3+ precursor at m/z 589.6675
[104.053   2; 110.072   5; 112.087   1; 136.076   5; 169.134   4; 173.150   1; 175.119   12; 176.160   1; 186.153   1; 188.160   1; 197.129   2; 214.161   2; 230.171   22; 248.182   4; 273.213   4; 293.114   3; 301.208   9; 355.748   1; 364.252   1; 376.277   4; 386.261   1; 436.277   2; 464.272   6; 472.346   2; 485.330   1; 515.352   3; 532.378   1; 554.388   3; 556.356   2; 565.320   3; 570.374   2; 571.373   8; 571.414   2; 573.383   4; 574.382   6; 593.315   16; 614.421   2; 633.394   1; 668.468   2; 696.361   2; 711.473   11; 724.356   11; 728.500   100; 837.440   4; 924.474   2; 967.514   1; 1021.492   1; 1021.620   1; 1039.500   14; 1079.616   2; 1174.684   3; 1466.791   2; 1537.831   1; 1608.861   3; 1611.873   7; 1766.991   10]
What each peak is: 175.119: y1 | 532.378: y2 | 728.500: y4 | 1174.684: y8 | 1466.791: y10 | 301.208: b1 | 464.272: b2 | 593.315: b3 | 724.356: b4 | 837.440: b5 | 924.474: b6 | 1039.500: b7 | 515.352: y2-NH3 | 614.421: y3-NH3 | 711.473: y4-NH3 | 1021.492: b7-H2O | 273.213: a1 | 436.277: a2 | 565.320: a3 | 696.361: a4 | 1766.991: parent | 169.134: int. PV-CO | 197.129: int. PV | 293.114: int. YE | 554.388: int. PVK(tmt) | 104.053: immonium M | 112.087: immonium R-NH3 | 136.076: immonium Y | 230.171: intact tag
Possible identities:
* (tmt)-AYEMLSDPVK(tmt)R (firm, 99%)
Modified residues: a TMT 6/10/11-plex tag on the N-terminus and a TMT 6/10/11-plex tag on K10; Precursor error: +0.2 ppm; Bond coverage: 9 of 10; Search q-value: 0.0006; Protein's organism: Homo sapiens; Precursor neutral mass: 1765.981 Da; Order taken from the database: P8-V9

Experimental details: Organism(s): Homo sapiens. Sample details: strain: iPSC line with NKX2-1 GFP and SFTPC tdTomato reporters; material: iPSC-derived alveolar epithelial type 2 cells; genotype: doxycycline-inducible KRAS G12D in AAVS1; extract: whole proteome; tmt mix: doxycycline vs vehicle. The enzyme used for digestion was trypsin. Spectrometer: Q Exactive HF-X. Fragments with a clear isotope pattern were recalculated as singly charged ions.